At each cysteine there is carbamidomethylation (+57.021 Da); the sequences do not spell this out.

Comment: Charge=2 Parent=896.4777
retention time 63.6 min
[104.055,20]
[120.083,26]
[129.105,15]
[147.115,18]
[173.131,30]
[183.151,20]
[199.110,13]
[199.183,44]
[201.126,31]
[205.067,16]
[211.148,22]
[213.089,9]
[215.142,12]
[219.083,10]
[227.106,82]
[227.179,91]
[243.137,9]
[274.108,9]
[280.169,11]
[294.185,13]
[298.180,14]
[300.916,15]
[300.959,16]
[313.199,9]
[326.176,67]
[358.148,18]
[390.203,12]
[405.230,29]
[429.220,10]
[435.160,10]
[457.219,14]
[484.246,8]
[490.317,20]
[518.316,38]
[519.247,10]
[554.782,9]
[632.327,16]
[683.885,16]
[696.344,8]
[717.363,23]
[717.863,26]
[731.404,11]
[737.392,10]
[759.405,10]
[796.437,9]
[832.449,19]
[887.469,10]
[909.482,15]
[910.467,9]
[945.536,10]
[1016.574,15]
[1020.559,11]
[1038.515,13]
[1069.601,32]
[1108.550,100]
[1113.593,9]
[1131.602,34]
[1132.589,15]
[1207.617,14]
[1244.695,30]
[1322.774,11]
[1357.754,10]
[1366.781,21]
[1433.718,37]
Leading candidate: M(+15.99)GTELLDALTVLENEK 90%
Precursor error: +24.4 ppm
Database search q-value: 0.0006
Protein: Transcription termination/antitermination protein NusA (nusA, A0A1D2LU93)
Order taken from the database: M1-G2, T3-E4, N14-E15
Explained peaks: {"1131.602": "y10+", "1244.695": "y11+", "104.055": "M immonium", "832.449": "y7+", "147.115": "y1+", "632.327": "y5+", "205.067": "b2+", "1016.574": "y9+", "129.105": "y1-H2O+", "390.203": "y3+", "731.404": "y6+", "435.160": "b4+", "945.536": "y8+", "887.469": "precursor-H2O++", "519.247": "y4+", "1113.593": "y10-H2O+", "484.246": "b5-CH4SO+"}

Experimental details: Recorded for this sample: material: bacterial cells; medium: meat simulation medium; time: exponential growth phase. Peptides were generated by digestion with trypsin. MS instrument: Q Exactive HF-X | fragmentation: HCD.